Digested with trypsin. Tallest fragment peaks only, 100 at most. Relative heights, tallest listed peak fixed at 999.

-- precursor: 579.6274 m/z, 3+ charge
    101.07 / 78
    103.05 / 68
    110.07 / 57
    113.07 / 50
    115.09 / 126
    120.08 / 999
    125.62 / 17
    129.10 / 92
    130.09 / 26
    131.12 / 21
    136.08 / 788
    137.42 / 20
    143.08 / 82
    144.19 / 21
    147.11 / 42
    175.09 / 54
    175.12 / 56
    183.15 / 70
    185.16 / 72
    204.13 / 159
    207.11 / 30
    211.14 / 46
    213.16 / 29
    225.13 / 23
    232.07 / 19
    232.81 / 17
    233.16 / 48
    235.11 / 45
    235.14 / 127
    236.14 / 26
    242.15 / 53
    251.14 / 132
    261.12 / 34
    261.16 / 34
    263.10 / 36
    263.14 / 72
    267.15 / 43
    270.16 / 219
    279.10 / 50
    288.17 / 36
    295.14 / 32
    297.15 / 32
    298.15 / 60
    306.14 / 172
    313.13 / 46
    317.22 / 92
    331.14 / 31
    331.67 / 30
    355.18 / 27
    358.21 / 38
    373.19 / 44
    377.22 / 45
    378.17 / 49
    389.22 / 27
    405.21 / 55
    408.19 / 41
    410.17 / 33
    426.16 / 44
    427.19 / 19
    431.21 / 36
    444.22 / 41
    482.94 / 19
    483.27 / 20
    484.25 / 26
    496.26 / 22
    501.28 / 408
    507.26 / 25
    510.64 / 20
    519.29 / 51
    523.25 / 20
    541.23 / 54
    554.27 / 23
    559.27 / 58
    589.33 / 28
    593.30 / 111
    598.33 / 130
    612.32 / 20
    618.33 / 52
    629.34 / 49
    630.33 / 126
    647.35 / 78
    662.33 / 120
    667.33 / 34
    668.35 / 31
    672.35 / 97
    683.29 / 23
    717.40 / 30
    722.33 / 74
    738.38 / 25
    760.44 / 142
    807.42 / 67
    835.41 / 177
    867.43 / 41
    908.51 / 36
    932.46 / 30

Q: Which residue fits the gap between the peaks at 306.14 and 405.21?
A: Between the peaks lies a gap of 99.07, matching valine (V), for which the residue mass is 99.07.

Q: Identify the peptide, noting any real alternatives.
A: AAYVYDFFLQW(ox)IGK
Certainty: 90%

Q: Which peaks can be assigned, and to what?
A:
- 101.07: Imm-Q
- 115.09: a2
- 120.08: Imm-F
- 129.10: y1-H2O
- 130.09: y1-NH3
- 136.08: Imm-Y
- 143.08: b2
- 147.11: y1
- 204.13: y2
- 207.11: AY-CO internal
- 233.16: FL-CO internal
- 235.11: AY internal
- 235.14: YV-CO internal
- 242.15: LQ internal
- 261.16: FL internal
- 263.10: DF internal
- 263.14: YV internal
- 267.15: FF-CO internal
- 279.10: YD internal
- 295.14: FF internal
- 306.14: b3
- 317.22: y3
- 331.14: QW(ox) internal
- 373.19: W(ox)IG internal
- 377.22: a4
- 378.17: VYD internal
- 389.22: FLQ internal
- 405.21: b4
- 410.17: DFF internal
- 426.16: YDF internal
- 444.22: LQW(ox) internal
- 501.28: y4-H2O
- 519.29: y4
- 541.23: YVYD internal
- 630.33: y5-NH3
- 647.35: y5
- 760.44: y6

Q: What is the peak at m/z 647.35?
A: m/z 647.35 is identified as y5, representing the last 5 residues (QWIGK), charge 1+.